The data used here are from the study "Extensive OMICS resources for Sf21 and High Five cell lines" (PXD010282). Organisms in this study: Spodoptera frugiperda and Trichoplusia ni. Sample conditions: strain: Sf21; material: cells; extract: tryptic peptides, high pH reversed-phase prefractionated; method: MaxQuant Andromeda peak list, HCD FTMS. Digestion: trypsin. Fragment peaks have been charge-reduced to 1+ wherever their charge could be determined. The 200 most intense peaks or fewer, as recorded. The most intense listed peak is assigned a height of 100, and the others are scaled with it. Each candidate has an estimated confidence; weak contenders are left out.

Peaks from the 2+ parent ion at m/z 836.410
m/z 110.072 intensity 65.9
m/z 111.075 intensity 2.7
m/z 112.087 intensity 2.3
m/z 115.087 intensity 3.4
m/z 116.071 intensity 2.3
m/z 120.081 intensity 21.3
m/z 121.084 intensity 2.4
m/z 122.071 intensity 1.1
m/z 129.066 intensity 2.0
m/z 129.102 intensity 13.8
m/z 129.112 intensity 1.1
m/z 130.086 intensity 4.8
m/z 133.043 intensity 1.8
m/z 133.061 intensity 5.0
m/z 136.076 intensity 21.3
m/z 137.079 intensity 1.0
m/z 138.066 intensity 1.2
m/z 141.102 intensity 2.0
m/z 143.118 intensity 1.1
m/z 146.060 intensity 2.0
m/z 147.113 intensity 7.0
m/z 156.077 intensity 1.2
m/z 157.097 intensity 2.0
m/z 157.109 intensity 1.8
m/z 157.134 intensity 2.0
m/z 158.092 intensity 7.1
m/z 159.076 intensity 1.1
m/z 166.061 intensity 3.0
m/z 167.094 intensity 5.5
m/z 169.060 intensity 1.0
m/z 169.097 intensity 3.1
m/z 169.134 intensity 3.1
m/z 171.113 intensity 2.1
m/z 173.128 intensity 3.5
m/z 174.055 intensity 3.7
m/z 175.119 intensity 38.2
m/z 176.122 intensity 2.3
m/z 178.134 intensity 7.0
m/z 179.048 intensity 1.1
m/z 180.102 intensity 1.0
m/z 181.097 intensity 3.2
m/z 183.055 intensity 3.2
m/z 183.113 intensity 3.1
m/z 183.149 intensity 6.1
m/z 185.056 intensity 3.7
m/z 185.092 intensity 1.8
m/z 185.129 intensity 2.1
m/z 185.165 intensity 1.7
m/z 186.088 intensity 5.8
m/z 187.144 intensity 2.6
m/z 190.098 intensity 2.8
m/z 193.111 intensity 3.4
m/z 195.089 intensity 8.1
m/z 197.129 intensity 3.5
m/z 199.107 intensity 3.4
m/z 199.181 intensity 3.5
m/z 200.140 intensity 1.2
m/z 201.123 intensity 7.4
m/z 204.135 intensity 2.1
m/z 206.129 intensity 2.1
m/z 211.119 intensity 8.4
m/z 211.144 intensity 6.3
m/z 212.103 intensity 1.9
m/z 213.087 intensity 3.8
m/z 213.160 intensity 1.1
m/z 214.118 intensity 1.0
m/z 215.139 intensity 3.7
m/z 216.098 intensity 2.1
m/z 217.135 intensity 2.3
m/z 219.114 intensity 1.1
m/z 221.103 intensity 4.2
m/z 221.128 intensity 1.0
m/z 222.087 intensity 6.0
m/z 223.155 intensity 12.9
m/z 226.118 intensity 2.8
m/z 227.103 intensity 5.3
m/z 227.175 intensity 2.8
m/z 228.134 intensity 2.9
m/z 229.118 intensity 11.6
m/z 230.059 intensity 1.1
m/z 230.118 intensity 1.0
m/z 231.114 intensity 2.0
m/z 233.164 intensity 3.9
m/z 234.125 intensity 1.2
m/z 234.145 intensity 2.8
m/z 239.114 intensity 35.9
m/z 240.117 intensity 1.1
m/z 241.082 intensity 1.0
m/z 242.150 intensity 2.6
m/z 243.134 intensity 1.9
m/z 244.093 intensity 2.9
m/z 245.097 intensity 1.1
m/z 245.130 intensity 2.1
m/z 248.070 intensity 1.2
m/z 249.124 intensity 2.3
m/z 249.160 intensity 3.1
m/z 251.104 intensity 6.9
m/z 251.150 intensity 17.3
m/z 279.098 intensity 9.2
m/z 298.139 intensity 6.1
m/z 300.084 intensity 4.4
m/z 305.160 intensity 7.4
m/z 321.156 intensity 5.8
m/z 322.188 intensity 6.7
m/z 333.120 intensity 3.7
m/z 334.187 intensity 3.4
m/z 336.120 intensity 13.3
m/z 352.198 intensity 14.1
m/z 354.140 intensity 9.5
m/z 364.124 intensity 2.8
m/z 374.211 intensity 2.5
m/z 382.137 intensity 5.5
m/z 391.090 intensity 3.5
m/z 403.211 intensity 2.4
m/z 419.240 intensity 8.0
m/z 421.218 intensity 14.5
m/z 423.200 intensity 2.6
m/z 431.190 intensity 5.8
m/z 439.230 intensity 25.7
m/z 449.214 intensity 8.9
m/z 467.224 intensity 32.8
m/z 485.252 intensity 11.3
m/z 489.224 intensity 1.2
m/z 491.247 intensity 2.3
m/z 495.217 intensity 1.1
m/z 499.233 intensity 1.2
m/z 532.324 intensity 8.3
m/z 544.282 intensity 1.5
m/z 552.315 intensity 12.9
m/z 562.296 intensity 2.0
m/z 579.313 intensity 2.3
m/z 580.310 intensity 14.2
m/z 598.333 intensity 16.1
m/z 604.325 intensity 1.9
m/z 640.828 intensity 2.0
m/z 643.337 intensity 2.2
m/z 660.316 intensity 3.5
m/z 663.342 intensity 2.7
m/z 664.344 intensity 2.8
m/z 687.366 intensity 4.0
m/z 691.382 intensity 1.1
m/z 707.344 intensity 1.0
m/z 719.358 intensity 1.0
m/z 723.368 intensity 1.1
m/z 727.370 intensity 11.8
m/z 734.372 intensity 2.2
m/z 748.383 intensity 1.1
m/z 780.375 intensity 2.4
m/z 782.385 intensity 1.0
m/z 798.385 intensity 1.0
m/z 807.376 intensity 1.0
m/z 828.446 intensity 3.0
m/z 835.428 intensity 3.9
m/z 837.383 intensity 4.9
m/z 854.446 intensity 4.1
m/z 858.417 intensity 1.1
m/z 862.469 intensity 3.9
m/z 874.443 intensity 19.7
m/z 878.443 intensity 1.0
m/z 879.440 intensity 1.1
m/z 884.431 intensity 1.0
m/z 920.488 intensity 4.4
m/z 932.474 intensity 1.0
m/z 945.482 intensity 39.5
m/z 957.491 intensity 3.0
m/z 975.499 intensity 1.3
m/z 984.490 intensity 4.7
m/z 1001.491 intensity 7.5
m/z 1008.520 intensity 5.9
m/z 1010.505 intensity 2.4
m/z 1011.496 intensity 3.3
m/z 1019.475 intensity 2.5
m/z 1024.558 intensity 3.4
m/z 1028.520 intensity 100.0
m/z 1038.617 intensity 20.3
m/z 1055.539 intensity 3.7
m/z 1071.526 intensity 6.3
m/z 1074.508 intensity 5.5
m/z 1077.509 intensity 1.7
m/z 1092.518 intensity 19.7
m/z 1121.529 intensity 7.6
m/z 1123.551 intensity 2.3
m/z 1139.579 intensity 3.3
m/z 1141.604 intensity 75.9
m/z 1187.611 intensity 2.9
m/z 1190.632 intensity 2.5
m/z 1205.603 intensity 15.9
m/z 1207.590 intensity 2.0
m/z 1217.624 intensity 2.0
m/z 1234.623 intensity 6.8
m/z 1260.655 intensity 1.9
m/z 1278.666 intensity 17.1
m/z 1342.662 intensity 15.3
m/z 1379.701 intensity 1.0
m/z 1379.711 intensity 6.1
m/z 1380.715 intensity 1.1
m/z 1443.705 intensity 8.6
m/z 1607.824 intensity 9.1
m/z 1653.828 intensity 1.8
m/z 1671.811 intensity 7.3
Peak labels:
175.119  y1 +R
322.188  y2 +F
485.252  y3 +Y
598.333  y4 +I
727.370  y5 +E
874.443  y6 +F
945.482  y7 +A
1092.518  y8 +M(ox)
1205.603  y9 +L
1342.662  y10 +H
1443.705  y11 +T
229.118  b2 +ID
467.224  b4 +TH
580.310  b5 +L
798.385  b7 +M(ox)A
157.109  y1-H2O
158.092  y1-NH3
305.160  y2-NH3
1028.520  y8-CH4SO
1141.604  y9-CH4SO
1278.666  y10-CH4SO
1379.711  y11-CH4SO
449.214  b4-H2O
562.296  b5-H2O
663.342  b6-CH4SO
780.375  b7-H2O
201.123  a2
439.230  a4
552.315  a5
1671.811  parent
334.187  THL-H2O internal
352.198  THL internal
354.140  DTH internal
499.233  THLM(ox) internal
110.072  H immonium
112.087  R-NH3 immonium
120.081  F immonium
129.112  R immonium
136.076  Y immonium
111.075  H immonium iso1
121.084  F immonium iso1
137.079  Y immonium iso1
176.122  y1 iso1
1380.715  y11-CH4SO iso1
Rank 1: IDTHLM(ox)AFEIYFR (very strong, 99%)
Modifications: oxidation on M6
Formula: C78H114N18O21S
Matched intensity: 54%
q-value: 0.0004
Order taken from the database: I1-D2